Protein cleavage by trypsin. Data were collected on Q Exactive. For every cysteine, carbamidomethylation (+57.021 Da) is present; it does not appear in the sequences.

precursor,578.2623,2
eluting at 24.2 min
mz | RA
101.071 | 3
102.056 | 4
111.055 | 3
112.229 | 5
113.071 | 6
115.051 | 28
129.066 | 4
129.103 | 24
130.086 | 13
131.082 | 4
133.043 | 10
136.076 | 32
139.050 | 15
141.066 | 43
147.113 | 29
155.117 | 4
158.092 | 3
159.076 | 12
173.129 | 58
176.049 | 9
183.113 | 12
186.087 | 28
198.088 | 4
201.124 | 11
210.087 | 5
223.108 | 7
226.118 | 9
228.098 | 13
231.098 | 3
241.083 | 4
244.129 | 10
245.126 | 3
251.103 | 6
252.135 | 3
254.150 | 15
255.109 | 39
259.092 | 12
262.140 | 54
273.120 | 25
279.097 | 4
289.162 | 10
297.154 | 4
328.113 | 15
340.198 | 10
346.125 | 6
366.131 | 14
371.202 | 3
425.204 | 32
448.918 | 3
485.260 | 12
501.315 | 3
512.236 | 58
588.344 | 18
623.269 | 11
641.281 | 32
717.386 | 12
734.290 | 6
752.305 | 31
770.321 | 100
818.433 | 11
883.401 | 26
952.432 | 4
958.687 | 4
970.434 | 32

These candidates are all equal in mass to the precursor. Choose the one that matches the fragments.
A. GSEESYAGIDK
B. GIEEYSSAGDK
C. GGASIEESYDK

C. Matched b and y fragment ions: 2 for A, 2 for B and 11 for C.

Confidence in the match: confident
What each peak is: 101.071 int. GA-CO, 102.056 Imm-E, 115.051 b2, 129.066 int. GA, 129.103 y1-H2O, 130.086 y1-NH3, 131.082 int. AS-CO, 136.076 Imm-Y, 141.066 int. AS-H2O, 147.113 y1, 158.092 a3, 159.076 int. AS, 173.129 int. SI-CO, 183.113 int. SI-H2O, 186.087 b3, 201.124 int. SI, 223.108 int. SY-CO, 231.098 int. EE-CO, 241.083 int. EE-H2O, 244.129 y2-H2O, 245.126 a4, 251.103 int. SY, 255.109 b4-H2O, 259.092 int. EE, 262.140 y2, 273.120 b4, 279.097 int. YD, 328.113 int. EES-H2O, 346.125 int. EES, 366.131 int. SYD, 425.204 y3, 512.236 y4, 623.269 y5-H2O, 641.281 y5, 752.305 y6-H2O, 770.321 y6, 883.401 y7, 952.432 y8-H2O, 970.434 y8